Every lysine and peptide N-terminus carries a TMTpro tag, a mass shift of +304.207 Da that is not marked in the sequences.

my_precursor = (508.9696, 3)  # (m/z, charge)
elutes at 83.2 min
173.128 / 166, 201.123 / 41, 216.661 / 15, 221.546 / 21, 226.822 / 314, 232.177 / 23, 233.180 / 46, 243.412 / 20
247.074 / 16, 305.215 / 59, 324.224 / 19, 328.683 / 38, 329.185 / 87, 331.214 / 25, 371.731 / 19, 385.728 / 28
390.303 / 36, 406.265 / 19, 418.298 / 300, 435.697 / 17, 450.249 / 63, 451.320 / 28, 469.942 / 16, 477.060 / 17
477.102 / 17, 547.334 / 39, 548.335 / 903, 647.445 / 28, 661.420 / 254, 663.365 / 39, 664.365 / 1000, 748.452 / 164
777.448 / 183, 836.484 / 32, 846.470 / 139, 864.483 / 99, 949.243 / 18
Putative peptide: LMDLSIN[-17.0265]K
Certainty: 0.75
Could also be: anything else 0.25
Observed mass: 1523.887 Da
Identified fragments: 451.32 [y1]; 548.34 [y2]; 661.42 [y3]; 331.21 [y3^2+]; 748.45 [y4]; 418.30 [b1]; 664.37 [b3]; 777.45 [b4]; 864.48 [b5]; 846.47 [b5-H2O]; 390.30 [a1]; 836.48 [a5]; 173.13 [internal LS-CO]; 201.12 [internal LS]; 247.07 [internal MD]; 305.22 [whole tag]

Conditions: The digesting enzyme was trypsin. The mass spectrometer used for acquisition was Orbitrap Fusion Lumos.